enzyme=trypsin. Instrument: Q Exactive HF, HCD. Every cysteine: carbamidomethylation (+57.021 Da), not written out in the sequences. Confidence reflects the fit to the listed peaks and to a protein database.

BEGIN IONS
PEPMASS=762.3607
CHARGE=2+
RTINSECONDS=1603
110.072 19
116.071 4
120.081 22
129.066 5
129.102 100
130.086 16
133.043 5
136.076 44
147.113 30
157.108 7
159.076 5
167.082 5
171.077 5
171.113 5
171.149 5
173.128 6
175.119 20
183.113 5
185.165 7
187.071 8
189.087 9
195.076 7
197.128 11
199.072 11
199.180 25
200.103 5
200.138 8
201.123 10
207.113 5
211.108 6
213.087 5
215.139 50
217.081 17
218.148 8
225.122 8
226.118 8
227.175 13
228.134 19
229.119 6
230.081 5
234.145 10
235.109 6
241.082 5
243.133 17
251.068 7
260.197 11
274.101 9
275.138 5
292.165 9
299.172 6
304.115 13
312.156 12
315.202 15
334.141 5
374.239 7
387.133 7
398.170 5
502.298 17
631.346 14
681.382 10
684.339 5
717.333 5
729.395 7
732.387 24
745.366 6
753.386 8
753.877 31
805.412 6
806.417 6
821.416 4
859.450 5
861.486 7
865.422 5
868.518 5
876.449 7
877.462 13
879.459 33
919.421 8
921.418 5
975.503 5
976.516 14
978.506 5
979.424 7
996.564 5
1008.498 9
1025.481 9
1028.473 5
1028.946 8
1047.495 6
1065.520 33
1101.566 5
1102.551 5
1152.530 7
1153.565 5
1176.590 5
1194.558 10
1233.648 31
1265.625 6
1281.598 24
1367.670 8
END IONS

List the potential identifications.
ELSEGEFTEGANIK
Probability: 0.90
Not ruled out: n/a

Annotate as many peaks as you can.
y1+: 147.113
y2+: 260.197
y3+: 374.239
y5+: 502.298
y6+: 631.346
y7+: 732.387
y8+: 879.459
y9+: 1008.498
y10+: 1065.520
y11+: 1194.558
y12+: 1281.598
b2+: 243.133
y1-H2O+: 129.102
y1-NH3+: 130.086
b2-H2O+: 225.122
b3-H2O+: 312.156
a2+: 215.139
SEG internal: 274.101
ANI internal: 299.172
GEF internal: 334.141
immonium F: 120.081
Looks chimeric with: YKGSIDCTVQIIK, charge 2, m/z 762.91; its peaks: b2+ 292.165, y7+ 861.486, y8+ 976.516, b10+ 1152.530, y11+ 1233.648, b11+ 1265.625